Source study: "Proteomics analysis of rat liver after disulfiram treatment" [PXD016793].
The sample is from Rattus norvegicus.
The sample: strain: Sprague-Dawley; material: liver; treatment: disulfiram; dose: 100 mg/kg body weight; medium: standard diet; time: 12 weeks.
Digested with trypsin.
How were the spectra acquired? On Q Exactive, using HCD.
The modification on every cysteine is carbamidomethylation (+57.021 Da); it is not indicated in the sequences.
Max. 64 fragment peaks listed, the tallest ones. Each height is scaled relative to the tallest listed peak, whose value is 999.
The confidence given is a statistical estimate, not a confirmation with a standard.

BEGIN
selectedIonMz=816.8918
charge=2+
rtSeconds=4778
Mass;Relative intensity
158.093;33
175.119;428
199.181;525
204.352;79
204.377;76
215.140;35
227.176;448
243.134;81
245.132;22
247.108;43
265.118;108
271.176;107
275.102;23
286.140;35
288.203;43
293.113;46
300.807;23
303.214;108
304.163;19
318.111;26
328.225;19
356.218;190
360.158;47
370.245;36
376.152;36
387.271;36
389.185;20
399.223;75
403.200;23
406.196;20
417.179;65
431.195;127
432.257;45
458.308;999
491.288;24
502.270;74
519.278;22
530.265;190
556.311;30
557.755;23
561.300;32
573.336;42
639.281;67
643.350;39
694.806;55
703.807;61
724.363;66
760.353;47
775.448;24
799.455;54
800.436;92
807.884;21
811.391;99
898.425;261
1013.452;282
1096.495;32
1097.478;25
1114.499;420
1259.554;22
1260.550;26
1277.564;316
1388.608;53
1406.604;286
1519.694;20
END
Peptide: LLEYTDSSYEEKR (firm)
Theoretical neutral mass: 1631.7679 Da; Mass error: +0.7 ppm; Cleavages seen: 12 of 12; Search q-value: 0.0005; Precursor neutral mass: 1631.769 Da; Order taken from the database: none
What each peak is: 158.09 is y1-17 | 175.12 is y1 | 199.18 is a2 | 215.14 is LE-28 internal | 227.18 is b2 | 243.13 is LE internal | 247.11 is YT-18 internal | 265.12 is YT internal | 275.10 is EY-18 internal | 293.11 is EY internal | 303.21 is y2 | 328.23 is a3 | 356.22 is b3 | 406.20 is y6^2+ | 432.26 is y3 | 491.29 is a4 | 519.28 is b4 | 557.76 is y9^2+ | 561.30 is y4 | 639.28 is y10^2+ | 694.81 is y11-18^2+ | 703.81 is y11^2+ | 724.36 is y5 | 760.35 is y12^2+ | 807.88 is prec-18^2+ | 811.39 is y6 | 898.43 is y7 | 1013.45 is y8 | 1096.50 is y9-18 | 1097.48 is y9-17 | 1114.50 is y9 | 1259.55 is y10-18 | 1260.55 is y10-18 M+1 | 1277.56 is y10 | 1388.61 is y11-18 | 1406.60 is y11 | 1519.69 is y12